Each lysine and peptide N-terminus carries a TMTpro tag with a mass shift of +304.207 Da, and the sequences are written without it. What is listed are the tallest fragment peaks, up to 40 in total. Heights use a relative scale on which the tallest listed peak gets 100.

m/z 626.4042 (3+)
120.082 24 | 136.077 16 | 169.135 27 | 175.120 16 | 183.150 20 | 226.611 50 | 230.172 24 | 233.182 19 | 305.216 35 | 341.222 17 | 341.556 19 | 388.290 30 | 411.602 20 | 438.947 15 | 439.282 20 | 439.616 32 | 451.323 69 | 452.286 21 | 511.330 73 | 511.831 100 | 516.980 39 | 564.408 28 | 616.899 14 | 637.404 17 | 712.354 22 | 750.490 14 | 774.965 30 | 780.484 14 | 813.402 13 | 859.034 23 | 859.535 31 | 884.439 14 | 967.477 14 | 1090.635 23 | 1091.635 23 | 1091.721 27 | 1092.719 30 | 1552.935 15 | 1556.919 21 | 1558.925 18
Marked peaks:
ion	m/z
y1 +K	451.323
y2 +W	637.404
y3 +L	750.490
Y immonium	136.077
whole tag	305.216
First choice: YNIKLWK
Chance of being right: 90%
Modifications: only the fixed ones; Molecular formula: C72[13C]21H148N14[15N]6O19; Calculated monoisotopic mass: 1876.1756 Da; Explained intensity: 14%; Bonds covered: 3 of 6; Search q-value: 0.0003; Neutral mass: 1876.191 Da; Residues whose order the peaks leave open: Y1-K4

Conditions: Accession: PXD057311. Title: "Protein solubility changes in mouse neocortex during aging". The biological material was derived from Mus musculus. The sample: run type: fraction series; material: neocortex; fraction: basic pH fraction 54. Protease for the digest: trypsin. MS instrument: Orbitrap Exploris 480 | fragmentation: HCD.